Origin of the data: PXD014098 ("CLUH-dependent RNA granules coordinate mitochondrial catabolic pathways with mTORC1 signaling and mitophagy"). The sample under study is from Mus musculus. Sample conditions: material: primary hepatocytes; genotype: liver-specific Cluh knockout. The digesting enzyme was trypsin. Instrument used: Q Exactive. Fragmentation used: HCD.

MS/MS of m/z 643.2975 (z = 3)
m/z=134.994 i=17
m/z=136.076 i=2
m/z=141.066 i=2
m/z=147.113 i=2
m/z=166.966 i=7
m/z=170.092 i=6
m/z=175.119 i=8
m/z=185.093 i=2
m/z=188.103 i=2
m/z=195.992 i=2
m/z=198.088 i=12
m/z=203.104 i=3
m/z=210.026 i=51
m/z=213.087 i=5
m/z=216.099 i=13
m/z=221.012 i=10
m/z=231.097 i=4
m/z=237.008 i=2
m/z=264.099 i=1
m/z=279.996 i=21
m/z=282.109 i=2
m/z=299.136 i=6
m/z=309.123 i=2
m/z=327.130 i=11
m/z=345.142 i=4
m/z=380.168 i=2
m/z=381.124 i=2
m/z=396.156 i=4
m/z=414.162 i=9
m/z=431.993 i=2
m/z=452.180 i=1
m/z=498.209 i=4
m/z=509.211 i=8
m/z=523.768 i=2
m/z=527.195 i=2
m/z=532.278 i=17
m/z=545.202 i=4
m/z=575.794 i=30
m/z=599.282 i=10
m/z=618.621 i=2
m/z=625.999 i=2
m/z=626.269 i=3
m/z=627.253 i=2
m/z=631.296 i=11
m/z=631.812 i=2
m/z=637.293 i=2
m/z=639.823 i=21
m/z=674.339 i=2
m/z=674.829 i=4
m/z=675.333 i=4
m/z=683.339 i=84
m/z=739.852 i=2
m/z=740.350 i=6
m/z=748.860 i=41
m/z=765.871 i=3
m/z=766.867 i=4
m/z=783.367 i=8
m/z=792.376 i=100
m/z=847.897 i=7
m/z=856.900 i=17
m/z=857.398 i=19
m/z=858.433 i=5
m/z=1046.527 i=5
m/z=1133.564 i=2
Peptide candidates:
* GGTESMSQSPYC(cam)VRNVR 99%
PTMs: carbamidomethylation on C12; Elemental formula: C77H126N26O28S2; Error: +1.6 ppm; Bonds covered: 8 of 16; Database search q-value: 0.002; Taxon: Mus musculus; Order not fixed by the main ion series: G1-T3, P10-V16
Labelled peaks: immonium Y 136.076 | y1 175.119 | SP internal 185.093 | a3 188.103 | b3-H2O 198.088 | TE-CO internal 203.104 | TE-H2O internal 213.087 | b3 216.099 | TE internal 231.097 | b4-H2O 327.130 | b4 345.142 | b5-H2O 414.162 | y8-NH3 2+ 523.768 | y8 2+ 532.278 | b6-H2O 545.202 | y9 2+ 575.794 | precursor-H2O 3+ 637.293 | y10 2+ 639.823 | y11-H2O 2+ 674.339 | y11-NH3 2+ 674.829 | y11-NH3 2+ isotope 675.333 | y11 2+ 683.339 | y12-H2O 2+ 739.852 | y12-NH3 2+ 740.350 | y12 2+ 748.860 | y13-H2O 2+ 783.367 | y13 2+ 792.376 | y14-H2O 2+ 847.897 | y14 2+ 856.900 | y14 2+ isotope 857.398 | y8-NH3 1046.527 | y9-NH3 1133.564